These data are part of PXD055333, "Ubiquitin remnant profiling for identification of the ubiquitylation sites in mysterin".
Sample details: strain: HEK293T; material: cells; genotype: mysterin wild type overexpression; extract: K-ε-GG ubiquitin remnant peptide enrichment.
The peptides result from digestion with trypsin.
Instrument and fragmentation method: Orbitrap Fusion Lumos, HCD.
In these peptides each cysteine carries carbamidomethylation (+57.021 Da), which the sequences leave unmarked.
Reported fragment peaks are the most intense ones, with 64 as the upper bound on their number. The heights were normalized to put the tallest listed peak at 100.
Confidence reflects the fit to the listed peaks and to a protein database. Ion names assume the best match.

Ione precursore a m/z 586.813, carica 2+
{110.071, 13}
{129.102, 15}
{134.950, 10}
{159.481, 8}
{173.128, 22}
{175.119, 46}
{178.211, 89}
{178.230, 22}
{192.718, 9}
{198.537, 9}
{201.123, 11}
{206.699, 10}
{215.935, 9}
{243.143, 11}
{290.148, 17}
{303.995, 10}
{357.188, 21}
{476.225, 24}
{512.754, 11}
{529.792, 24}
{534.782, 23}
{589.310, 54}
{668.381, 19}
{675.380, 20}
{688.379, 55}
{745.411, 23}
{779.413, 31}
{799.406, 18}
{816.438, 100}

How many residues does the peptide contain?
The peptide is 8 residues long.

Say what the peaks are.
175.12 y1, 290.15 y2, 476.23 y3, 589.31 y4, 688.38 y5, 816.44 y6, 529.79 y7^2, 357.19 b2, 799.41 y6-NH3

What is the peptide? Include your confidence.
NK(+114.04)QVLWDR
Confidence: 0.99

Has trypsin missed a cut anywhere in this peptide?
It has none.